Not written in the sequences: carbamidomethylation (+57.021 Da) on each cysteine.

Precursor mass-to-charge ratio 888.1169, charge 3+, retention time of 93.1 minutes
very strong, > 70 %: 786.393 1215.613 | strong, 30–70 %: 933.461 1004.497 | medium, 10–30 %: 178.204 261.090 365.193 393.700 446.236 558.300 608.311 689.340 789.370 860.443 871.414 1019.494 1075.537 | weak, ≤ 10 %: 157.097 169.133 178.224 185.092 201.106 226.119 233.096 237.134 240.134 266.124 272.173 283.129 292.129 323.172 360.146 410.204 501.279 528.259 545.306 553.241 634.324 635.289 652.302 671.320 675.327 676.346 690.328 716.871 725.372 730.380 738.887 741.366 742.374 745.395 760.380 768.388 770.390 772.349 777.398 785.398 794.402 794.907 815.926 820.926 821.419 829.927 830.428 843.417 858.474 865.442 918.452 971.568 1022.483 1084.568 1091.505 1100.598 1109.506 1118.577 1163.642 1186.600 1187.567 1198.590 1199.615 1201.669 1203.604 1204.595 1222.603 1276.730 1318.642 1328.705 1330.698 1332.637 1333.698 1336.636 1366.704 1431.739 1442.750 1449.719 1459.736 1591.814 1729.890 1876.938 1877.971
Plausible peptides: {"MEVTRKLLETEEQAAFPMGGATPR": "99%"}
Elemental formula: C114H188N32O37S2 | Mass error: +1.3 ppm | Intensity explained: 43% | Bonds covered: 16 of 23 | Source protein: Amine oxidase (AOC3, A0A1D5RHN2) | Neutral mass: 2661.329 Da | Order not shown by the fragments: M1-E2, V3-K6, G20-T22, P23-R24
Peak labels:
mz,ion
233.096,a2
261.090,b2
272.173,y2
393.700,y8++
501.279,y5
558.300,y6
671.320,y7-H2O
689.340,y7
730.380,b12++
745.395,b6
768.388,y8-H2O
785.398,b13-H2O++
786.393,y8
794.402,b13++
794.907,b13++ 13C
820.926,b14-H2O++
821.419,b14-NH3++
829.927,b14++
830.428,b14++ 13C
858.474,b7
865.442,b15++
933.461,y9
971.568,b8
1004.497,y10
1075.537,y11
1100.598,b9
1187.567,b22-NH3++
1201.669,b10
1203.604,y12
1330.698,b11
1332.637,y13
1459.736,b12
1729.890,b15
1876.938,b16
Likely co-fragmented peptide: SPPQPQKVTSLLGCTY [z=2] - b2 185.092, y2 283.129, b4 410.204, b11 1163.642, b12 1276.730, y12 1366.704, y14 1591.814

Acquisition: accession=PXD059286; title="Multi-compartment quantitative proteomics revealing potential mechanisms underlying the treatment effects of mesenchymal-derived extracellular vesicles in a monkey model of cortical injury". Species of origin: Macaca mulatta. Conditions of this sample: material: depleted plasma; health: cortical injury of primary motor cortex; time: 14 days after injury (before second infusion). Peptides were produced with trypsin as the protease. Spectra were recorded on Orbitrap Fusion Lumos using HCD fragmentation.